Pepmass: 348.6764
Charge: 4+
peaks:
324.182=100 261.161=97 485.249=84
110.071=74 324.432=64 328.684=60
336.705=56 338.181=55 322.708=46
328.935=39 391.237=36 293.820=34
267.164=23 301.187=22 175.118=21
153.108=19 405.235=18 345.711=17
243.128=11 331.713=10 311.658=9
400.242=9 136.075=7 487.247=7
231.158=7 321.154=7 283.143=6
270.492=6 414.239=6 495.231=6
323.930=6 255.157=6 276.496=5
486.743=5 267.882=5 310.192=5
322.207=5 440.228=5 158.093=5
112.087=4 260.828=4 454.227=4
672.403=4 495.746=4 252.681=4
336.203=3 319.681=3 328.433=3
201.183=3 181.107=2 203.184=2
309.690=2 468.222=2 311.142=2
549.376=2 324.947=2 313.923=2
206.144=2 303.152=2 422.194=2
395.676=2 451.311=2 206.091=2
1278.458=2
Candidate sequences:
- (+304.21)-RAS(+79.97)AHFYR | 99%
Modified residues: an iTRAQ 8-plex tag on the N-terminus and phosphorylation on S3 | Neutral mass: 1390.676 Da
Assigned peaks:
  324.182 prec-H3PO4^4+
  485.249 y(3)
  110.071 immonium H
  324.432 prec-H3PO4^4+ isotope
  336.705 b(4)-H3PO4^2+
  338.181 y(2)
  301.187 b(3)-H3PO4^2+
  175.118 y(1)
  405.235 b(5)-H3PO4^2+
  243.128 y(3)^2+
  311.658 y(4)^2+
  136.075 immonium Y
  231.158 b(1)^2+
  321.154 y(2)-NH3
  283.143 internal FY-CO
  158.093 y(1)-NH3
  112.087 immonium R-NH3
  454.227 b(5)^2+
  672.403 b(4)-H3PO4
  468.222 y(3)-NH3
  311.142 internal FY
  303.152 b(5)^3+

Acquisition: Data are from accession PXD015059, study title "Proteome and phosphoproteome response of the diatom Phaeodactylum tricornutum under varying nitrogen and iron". The sample was obtained from Phaeodactylum tricornutum. Sample details: material: cells; fraction: fraction 2. Spectra were acquired on LTQ Orbitrap Velos.